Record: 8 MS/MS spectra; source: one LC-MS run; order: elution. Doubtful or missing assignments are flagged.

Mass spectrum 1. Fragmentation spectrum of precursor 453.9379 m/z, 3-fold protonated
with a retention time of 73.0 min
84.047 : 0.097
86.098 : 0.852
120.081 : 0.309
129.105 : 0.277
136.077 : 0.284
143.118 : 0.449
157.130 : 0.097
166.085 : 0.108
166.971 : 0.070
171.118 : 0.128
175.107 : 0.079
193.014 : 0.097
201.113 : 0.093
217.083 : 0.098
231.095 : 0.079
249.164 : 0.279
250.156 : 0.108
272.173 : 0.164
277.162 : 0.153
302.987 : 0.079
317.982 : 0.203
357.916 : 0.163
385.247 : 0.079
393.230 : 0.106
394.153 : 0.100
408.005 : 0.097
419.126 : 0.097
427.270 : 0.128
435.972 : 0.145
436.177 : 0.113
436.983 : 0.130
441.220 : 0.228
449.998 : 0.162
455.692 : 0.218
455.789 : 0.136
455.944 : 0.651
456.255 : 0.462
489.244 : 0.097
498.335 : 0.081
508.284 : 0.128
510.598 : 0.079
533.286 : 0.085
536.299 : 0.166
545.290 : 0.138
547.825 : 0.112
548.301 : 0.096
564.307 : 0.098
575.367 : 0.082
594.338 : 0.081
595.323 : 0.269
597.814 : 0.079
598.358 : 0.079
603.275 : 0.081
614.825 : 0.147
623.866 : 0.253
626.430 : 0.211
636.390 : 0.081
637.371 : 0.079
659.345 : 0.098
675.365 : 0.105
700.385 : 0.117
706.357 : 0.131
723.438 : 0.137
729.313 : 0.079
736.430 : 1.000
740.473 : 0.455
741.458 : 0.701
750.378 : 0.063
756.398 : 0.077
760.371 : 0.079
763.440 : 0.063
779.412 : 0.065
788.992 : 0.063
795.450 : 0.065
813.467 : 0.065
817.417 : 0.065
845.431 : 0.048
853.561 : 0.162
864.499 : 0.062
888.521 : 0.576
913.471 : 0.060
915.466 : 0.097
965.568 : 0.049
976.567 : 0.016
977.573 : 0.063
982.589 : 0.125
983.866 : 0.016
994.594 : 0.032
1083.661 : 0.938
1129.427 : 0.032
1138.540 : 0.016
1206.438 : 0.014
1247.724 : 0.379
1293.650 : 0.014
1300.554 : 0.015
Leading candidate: LYTEINKLIPR
Certainty: 99%
Protein match: Protein translocase subunit SecA (secA, C3JYU7)
Order taken from the database: P10-R11
Annotated peaks:
m/z 86.098: immonium L/I
m/z 136.077: immonium Y
m/z 249.164: a2
m/z 272.173: y2
m/z 498.335: y4
m/z 536.299: b9-NH3 2+
m/z 623.866: y10 2+
m/z 626.430: y5
m/z 723.438: y6-NH3
m/z 740.473: y6
m/z 845.431: b7-NH3
m/z 853.561: y7
m/z 965.568: y8-NH3
m/z 982.589: y8
m/z 1083.661: y9

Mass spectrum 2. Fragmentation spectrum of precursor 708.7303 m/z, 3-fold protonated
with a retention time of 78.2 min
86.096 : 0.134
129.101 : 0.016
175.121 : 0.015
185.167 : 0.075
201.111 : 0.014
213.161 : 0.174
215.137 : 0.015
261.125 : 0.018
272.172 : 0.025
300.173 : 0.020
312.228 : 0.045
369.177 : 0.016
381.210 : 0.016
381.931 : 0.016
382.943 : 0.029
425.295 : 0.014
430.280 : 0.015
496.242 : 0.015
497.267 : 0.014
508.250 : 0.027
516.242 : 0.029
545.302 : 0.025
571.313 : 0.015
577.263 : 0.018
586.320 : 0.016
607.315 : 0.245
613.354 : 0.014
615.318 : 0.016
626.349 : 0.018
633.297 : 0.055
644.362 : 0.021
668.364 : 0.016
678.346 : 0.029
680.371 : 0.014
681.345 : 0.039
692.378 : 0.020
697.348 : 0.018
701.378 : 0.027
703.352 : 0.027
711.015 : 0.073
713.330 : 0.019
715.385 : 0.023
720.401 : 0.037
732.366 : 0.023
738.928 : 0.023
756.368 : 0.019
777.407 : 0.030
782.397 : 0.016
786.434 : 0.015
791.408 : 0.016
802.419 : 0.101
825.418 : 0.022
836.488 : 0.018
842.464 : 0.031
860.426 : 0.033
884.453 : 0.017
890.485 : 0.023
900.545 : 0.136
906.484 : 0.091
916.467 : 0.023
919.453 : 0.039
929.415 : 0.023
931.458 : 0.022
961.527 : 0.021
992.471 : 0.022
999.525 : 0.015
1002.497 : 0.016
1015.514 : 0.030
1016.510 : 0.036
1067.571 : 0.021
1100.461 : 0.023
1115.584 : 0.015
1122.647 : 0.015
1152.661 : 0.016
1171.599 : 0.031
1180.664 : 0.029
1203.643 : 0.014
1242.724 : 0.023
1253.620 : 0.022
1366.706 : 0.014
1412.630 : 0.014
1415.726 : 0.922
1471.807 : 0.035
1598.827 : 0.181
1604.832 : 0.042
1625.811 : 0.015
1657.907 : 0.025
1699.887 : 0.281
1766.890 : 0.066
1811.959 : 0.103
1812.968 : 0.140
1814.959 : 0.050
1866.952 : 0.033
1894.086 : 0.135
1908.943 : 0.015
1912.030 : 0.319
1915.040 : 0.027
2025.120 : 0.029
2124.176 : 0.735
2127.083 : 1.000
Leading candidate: VLVLTPTRELAAQVHDSFK
Certainty: 99%
Order taken from the database: P6-E9, S17-K19
Annotated peaks:
m/z 86.096: immonium L/I
m/z 129.101: y1-H2O
m/z 185.167: a2
m/z 213.161: b2
m/z 312.228: b3
m/z 381.210: y3
m/z 496.242: y4
m/z 633.297: y5
m/z 732.366: y6
m/z 791.408: y14-NH3 2+
m/z 860.426: y7
m/z 931.458: y8
m/z 1002.497: y9
m/z 1115.584: y10
m/z 1598.827: y14
m/z 1699.887: y15
m/z 1812.968: y16
m/z 1912.030: y17
m/z 2025.120: y18
m/z 2124.176: precursor

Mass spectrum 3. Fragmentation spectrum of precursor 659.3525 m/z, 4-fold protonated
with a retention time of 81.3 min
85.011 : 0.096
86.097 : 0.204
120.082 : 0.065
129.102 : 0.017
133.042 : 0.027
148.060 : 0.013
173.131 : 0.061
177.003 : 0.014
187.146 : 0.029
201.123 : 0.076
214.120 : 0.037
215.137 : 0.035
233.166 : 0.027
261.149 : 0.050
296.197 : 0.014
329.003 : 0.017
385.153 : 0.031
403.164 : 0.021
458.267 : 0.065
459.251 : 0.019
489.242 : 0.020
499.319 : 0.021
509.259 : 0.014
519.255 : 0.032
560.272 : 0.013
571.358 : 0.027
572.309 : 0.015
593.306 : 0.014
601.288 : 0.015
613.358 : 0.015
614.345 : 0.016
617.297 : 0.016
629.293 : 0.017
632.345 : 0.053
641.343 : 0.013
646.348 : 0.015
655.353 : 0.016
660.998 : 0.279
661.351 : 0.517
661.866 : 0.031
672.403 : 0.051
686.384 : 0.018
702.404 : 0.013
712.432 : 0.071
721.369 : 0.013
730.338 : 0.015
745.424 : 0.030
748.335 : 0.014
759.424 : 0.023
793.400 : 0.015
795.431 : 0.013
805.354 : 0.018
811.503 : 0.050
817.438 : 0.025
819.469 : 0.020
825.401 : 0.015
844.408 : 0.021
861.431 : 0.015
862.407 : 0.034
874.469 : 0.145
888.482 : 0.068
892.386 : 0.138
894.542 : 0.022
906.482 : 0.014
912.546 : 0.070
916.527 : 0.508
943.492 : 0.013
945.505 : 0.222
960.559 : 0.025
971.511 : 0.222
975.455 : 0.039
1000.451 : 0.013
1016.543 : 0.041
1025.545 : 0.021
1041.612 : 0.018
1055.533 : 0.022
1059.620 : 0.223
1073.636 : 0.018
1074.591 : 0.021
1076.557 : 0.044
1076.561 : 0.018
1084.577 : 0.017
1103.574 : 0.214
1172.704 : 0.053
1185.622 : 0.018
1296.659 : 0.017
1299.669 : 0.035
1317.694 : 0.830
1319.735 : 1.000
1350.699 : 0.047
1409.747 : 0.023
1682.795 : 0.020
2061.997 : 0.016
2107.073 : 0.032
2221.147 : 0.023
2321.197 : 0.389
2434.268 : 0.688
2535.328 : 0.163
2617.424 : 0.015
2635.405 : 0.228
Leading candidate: VTITLADERWVPVEHADSNAGLLK
Certainty: 90%
Order taken from the database: T4-L5, A6-W10, P12-E14, S18-G21, L22-K24
Annotated peaks:
m/z 86.097: immonium L/I
m/z 129.102: y1-H2O
m/z 173.131: a2
m/z 187.146: y3 2+
m/z 201.123: b2
m/z 296.197: b3-H2O
m/z 593.306: b10 2+
m/z 702.404: y7
m/z 817.438: y8
m/z 888.482: y9
m/z 1025.545: y10
m/z 1185.622: b10
m/z 1317.694: precursor 2+
m/z 1350.699: y13
m/z 2107.073: y19
m/z 2321.197: y21
m/z 2434.268: y22
m/z 2535.328: y23
Likely also present: VNSAAELIDAWK [z=2] - b2 214.120, y4 519.255, y5 632.345, y6 745.424, y7 874.469, y8 945.505, y9 1016.543, y10 1103.574

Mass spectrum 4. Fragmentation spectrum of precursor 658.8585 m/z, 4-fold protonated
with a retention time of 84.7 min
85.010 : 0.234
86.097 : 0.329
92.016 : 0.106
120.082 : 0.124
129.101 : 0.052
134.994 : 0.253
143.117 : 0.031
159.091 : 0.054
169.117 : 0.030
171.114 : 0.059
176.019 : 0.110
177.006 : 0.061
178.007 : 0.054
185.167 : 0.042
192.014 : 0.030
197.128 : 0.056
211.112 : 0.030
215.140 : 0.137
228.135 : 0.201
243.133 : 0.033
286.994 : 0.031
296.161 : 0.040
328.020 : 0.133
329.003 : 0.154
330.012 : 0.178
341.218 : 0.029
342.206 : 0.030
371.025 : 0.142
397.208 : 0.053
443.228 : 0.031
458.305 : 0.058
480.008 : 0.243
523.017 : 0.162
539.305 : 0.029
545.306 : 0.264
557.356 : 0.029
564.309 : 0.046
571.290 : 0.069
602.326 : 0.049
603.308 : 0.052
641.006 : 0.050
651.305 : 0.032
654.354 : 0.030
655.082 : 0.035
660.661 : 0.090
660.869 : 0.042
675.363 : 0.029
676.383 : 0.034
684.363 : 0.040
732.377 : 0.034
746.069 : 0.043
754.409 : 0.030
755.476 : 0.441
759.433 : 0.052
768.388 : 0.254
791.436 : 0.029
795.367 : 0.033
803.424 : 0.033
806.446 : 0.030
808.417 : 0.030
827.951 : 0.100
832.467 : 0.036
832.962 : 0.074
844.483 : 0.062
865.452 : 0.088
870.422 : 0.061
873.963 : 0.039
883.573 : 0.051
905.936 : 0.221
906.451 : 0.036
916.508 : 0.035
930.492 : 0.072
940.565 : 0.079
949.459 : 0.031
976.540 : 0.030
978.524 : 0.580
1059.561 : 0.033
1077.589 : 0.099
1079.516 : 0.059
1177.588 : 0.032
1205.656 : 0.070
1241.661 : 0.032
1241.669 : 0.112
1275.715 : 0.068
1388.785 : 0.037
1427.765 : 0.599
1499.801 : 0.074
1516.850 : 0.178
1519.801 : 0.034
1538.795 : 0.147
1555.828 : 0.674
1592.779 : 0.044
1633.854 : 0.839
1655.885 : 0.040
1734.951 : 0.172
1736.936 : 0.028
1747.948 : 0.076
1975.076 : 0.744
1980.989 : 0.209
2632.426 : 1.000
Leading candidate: (pyro)-QLATGGKEPLVQWENDKPTVVALR
Certainty: 99%
Protein match: DNA-directed RNA polymerase subunit omega (rpoZ, Q3K4L7)
Order taken from the database: Q1-L2, G5-E8, E14-D16, P18-V20, V21-R24
Annotated peaks:
m/z 86.097: immonium L/I
m/z 159.091: immonium W
m/z 197.128: a2
m/z 296.161: b3
m/z 341.218: internal LVQ
m/z 397.208: b4
m/z 458.305: y4
m/z 539.305: b11 2+
m/z 654.354: precursor-H2O 4+
m/z 746.069: y20 3+
m/z 755.476: y7
m/z 768.388: b8
m/z 803.424: y22 3+
m/z 827.951: y14 2+
m/z 865.452: b9
m/z 883.573: y8
m/z 978.524: b10
m/z 1077.589: b11
m/z 1205.656: b12
m/z 1241.669: y11
m/z 1427.765: y12
m/z 1538.795: y13-NH3
m/z 1555.828: y13

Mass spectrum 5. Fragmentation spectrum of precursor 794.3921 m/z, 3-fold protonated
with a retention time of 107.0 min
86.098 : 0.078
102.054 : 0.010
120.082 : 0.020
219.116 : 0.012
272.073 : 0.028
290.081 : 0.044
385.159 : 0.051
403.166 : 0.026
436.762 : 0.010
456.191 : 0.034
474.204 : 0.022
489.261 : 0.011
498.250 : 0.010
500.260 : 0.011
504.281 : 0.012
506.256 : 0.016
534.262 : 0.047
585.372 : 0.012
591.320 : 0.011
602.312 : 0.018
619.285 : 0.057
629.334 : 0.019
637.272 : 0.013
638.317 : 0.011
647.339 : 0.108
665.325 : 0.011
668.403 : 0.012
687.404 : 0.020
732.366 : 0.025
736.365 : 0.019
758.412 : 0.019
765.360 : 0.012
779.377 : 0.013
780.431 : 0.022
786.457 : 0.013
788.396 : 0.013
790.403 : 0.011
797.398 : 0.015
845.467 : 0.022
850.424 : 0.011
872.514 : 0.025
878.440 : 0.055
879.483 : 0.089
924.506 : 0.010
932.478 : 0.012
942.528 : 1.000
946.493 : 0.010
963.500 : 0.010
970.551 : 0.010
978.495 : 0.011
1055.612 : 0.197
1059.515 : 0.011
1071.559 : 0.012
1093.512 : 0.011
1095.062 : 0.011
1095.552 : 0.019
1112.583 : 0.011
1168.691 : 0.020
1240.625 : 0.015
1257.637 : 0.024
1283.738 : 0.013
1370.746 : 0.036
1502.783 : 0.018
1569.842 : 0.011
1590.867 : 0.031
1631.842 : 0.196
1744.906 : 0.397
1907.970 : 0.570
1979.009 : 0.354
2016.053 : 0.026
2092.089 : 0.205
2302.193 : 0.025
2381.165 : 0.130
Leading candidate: EC(cam)LAYIEEVWTDMRPLSLR
Certainty: 90%
Order taken from the database: E1-C2, I6-E7, E8-D12, M13-R14, P15-R19
Annotated peaks:
m/z 86.098: immonium L/I
m/z 102.054: a1
m/z 272.073: b2-H2O
m/z 290.081: b2
m/z 385.159: b3-H2O
m/z 403.166: b3
m/z 436.762: y7 2+
m/z 456.191: b4-H2O
m/z 474.204: b4
m/z 585.372: y5
m/z 637.272: b5
m/z 788.396: precursor-H2O 3+
m/z 872.514: y7
m/z 1071.559: y9-NH3
m/z 1257.637: y10-NH3
m/z 1502.783: y12
m/z 1744.906: y14
m/z 1907.970: y15
m/z 1979.009: y16
m/z 2092.089: y17
m/z 2381.165: precursor

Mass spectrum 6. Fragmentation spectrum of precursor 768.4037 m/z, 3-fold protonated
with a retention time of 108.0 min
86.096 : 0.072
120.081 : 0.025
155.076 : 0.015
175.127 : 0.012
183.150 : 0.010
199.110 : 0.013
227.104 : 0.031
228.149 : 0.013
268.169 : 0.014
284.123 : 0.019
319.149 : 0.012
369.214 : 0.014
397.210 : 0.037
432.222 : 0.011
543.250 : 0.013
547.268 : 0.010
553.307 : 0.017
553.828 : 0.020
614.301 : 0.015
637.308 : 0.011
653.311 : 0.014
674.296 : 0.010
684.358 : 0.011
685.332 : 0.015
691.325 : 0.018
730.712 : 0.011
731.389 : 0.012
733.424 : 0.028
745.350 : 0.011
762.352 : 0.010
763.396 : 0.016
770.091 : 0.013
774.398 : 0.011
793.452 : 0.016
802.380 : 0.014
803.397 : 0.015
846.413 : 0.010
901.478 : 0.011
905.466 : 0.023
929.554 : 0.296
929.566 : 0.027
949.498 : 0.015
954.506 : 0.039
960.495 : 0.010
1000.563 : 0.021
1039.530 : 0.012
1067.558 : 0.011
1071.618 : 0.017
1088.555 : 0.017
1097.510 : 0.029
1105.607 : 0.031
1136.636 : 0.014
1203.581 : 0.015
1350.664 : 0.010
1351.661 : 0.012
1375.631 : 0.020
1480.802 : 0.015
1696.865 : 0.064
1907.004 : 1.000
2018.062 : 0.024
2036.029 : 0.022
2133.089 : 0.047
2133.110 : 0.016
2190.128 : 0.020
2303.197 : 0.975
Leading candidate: LGPEPLTDLFDGERLFQLSR
Certainty: 90%
Order taken from the database: T7-D8, F10-D11, G12-R20
Annotated peaks:
m/z 86.096: immonium L/I
m/z 120.081: immonium F
m/z 199.110: internal PE-CO
m/z 227.104: internal PE
m/z 268.169: b3
m/z 284.123: internal GPE
m/z 369.214: a4
m/z 397.210: b4
m/z 553.307: y9 2+
m/z 653.311: internal PEPLTD
m/z 684.358: y11 2+
m/z 730.712: y19 3+
m/z 905.466: y15 2+
m/z 1105.607: y9
m/z 1350.664: y11-NH3
m/z 1351.661: y11-NH3 isotope
m/z 1480.802: y12
m/z 1696.865: y14
m/z 1907.004: y16
m/z 2018.062: y17-H2O
m/z 2036.029: y17
m/z 2133.089: y18
m/z 2190.128: y19
m/z 2303.197: precursor

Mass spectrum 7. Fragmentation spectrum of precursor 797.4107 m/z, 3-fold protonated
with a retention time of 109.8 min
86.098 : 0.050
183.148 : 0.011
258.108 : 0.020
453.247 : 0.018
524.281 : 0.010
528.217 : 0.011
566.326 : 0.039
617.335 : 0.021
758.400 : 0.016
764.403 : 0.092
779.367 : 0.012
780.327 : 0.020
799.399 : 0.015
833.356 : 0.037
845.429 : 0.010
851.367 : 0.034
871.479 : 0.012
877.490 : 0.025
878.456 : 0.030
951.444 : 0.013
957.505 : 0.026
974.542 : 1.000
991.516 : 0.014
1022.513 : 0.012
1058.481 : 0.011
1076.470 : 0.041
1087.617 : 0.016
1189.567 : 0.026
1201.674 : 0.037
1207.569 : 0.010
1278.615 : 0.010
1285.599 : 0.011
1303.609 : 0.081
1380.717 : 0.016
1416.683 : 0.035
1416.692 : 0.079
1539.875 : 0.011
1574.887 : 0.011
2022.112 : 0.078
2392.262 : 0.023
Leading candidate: GGSGTWSFAPQINIPIFNAGSLR
Certainty: 90%
Order taken from the database: G1-F8, P10-Q11, N18-R23
Annotated peaks:
m/z 86.098: immonium L/I
m/z 453.247: internal PQIN
m/z 528.217: b6-H2O
m/z 566.326: internal PQINI
m/z 617.335: y6
m/z 764.403: y7
m/z 780.327: b8
m/z 833.356: b9-H2O
m/z 851.367: b9
m/z 877.490: y8
m/z 957.505: y9-NH3
m/z 974.542: y9
m/z 1058.481: b11-H2O
m/z 1076.470: b11
m/z 1087.617: y10
m/z 1189.567: b12
m/z 1201.674: y11
m/z 1285.599: b13-H2O
m/z 1303.609: b13
m/z 1416.692: b14
m/z 1539.875: y14

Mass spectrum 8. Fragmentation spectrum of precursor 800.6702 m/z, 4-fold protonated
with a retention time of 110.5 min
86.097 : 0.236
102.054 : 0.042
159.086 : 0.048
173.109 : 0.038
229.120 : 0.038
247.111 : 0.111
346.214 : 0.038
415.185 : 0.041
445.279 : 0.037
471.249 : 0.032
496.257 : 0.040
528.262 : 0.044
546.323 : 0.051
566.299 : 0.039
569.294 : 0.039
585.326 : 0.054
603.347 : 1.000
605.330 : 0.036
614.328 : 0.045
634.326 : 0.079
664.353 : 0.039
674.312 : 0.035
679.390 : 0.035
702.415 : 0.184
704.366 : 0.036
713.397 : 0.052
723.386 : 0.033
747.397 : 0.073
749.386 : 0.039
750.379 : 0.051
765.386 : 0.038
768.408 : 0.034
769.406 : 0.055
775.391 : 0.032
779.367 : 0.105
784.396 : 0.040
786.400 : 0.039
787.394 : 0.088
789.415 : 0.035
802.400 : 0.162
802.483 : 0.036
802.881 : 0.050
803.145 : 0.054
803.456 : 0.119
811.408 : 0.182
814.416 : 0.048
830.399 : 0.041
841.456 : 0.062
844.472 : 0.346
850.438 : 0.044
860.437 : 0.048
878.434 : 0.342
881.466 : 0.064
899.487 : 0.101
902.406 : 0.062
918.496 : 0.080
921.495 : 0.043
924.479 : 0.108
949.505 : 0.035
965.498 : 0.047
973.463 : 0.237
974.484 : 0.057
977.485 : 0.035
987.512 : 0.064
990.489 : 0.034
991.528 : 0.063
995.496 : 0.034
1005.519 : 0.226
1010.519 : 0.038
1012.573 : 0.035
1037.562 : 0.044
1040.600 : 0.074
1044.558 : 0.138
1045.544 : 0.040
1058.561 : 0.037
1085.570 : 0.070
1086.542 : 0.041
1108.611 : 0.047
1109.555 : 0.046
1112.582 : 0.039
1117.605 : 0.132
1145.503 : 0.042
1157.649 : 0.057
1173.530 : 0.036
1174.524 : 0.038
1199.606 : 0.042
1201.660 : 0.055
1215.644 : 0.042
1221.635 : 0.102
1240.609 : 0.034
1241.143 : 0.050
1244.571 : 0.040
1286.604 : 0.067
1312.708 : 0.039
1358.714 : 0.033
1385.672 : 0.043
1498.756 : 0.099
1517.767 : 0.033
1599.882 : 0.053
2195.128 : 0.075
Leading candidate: GTSLQGELLLADLERLC(cam)DPLSDTVGTVQAK
Certainty: 55%
Not ruled out: GTTLQGEVLLADLERLC(cam)DPLSDTVGTVQAK, 35%
The fragments do not clearly separate these candidates.
Annotated peaks, taking the likeliest candidate:
m/z 86.097: immonium L/I
m/z 102.054: immonium E
m/z 346.214: y3
m/z 445.279: y4
m/z 546.323: y5
m/z 585.326: y6-H2O
m/z 603.347: y6
m/z 702.415: y7
m/z 786.400: b8
m/z 802.400: y15 2+
m/z 803.456: y8
m/z 881.466: b9-H2O
m/z 899.487: b9
m/z 918.496: y9
m/z 987.512: y10-H2O
m/z 1005.519: y10
m/z 1012.573: b10
m/z 1215.644: y12
m/z 1240.609: b23-H2O 2+
m/z 2195.128: b20

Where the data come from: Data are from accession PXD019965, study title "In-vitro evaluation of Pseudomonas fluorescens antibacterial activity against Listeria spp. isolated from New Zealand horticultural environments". organism=Pseudomonas fluorescens. Pseudomonas fluorescens isolates from an apple packhouse that inhibit Listeria on solid media were profiled by whole-cell lysate proteomics to compare secretion system proteins, especially the type VI secretion system, among strains. Four strains were analysed. Cultures grown 24 h in BHI broth, pelleted; whole-cell lysates urea-denatured, cysteines alkylated with iodoacetamide, trypsin digested; nanoLC-MS/MS on TripleTOF 6600 with information-dependent acquisition, ProteinPilot search against UniProt P. fluorescens. Sample conditions: material: cells; medium: BHI broth; time: 24 h growth; extract: whole-cell lysate, tryptic digest. The protease used was trypsin. Mass spectrometer used: TripleTOF 6600.